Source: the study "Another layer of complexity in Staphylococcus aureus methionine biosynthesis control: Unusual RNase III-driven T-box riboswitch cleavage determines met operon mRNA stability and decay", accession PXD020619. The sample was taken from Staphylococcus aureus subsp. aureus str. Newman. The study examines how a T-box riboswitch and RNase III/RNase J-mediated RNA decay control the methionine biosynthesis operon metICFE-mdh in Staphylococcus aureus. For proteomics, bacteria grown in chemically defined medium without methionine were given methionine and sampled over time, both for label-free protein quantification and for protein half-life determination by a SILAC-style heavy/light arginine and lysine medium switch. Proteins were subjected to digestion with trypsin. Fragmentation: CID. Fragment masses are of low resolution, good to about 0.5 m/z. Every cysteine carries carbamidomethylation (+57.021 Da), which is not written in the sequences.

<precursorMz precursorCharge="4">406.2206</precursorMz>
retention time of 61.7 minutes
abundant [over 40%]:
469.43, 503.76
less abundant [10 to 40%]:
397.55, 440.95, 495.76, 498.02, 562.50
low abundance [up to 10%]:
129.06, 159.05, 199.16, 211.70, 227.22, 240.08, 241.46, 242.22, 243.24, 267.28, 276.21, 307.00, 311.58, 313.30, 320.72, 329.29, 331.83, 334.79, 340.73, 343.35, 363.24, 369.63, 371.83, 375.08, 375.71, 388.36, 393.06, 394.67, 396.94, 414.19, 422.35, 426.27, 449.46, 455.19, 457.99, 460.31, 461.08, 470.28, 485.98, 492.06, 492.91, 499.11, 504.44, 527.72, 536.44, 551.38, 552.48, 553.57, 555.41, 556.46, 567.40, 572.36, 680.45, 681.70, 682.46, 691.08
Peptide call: IKEQWGSLEEFKK - very high, 99%
Mods: none
Error: +1.3 ppm
Bond coverage: 8 of 12
Source protein: Superoxide dismutase [Mn/Fe] 1 (sodA, P0A0J1)
Taxon: Staphylococcus aureus
Neutral mass: 1620.853 Da
What each peak is: 551.38 y4; 680.45 y5; 397.55 y6++; 440.95 y7++; 469.43 y8++; 562.50 y9++; 691.08 y11++; 503.76 y12+++; 371.83 b6++; 536.44 b9++; 552.48 y4 isotope